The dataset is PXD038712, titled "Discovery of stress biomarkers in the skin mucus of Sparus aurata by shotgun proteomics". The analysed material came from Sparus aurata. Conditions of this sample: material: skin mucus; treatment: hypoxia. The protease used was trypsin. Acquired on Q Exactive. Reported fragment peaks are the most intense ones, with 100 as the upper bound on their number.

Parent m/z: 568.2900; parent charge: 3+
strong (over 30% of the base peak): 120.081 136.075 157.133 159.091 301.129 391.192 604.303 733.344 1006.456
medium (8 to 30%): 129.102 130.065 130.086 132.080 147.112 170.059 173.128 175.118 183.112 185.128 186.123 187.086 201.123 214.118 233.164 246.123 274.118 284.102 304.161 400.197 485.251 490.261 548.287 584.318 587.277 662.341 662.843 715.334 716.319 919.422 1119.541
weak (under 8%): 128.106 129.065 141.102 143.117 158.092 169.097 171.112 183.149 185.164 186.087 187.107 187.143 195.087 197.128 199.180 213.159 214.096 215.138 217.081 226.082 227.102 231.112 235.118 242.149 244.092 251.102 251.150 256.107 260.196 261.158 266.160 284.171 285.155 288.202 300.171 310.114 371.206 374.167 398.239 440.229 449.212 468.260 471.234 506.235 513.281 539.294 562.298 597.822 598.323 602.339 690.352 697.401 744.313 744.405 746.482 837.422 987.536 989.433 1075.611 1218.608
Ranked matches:
#1 AIWNVISWENVSER (prob. 99%)
PTMs: none | Molecular formula: C77H115N21O23 | Theoretical neutral mass: 1701.8475 Da | Order not fixed by the main ion series: A1-I2
Ion assignments: 159.091 = immonium W | 604.303 = y5 | 157.133 = a2 | 391.192 = y3 | 1006.456 = y8 | 733.344 = y6 | 301.129 = internal WN | 175.118 = y1 | 584.318 = b5 | 400.197 = internal WNV | 490.261 = y4 | 919.422 = y7 | 274.118 = internal SW | 246.123 = internal SW-CO | 186.123 = internal NV-CO | 173.128 = internal IS-CO | 201.123 = internal IS | 485.251 = b4 | 185.128 = b2 | 587.277 = y5-NH3 | 1119.541 = y9 | 214.118 = internal NV | 183.112 = internal IS-H2O | 304.161 = y2 | 715.334 = y6-H2O | 716.319 = y6-NH3 | 989.433 = y8-NH3 | 185.164 = internal VI-CO | 374.167 = y3-NH3 | 169.097 = internal VS-H2O | 697.401 = b6 | 244.092 = internal EN | 217.081 = internal SE | 371.206 = b3 | 513.281 = internal IWNV | 187.107 = internal VS | 1218.608 = y10 | 158.092 = y1-NH3 | 226.082 = internal EN-H2O | 256.107 = internal SW-H2O | 213.159 = internal VI | 300.171 = internal IW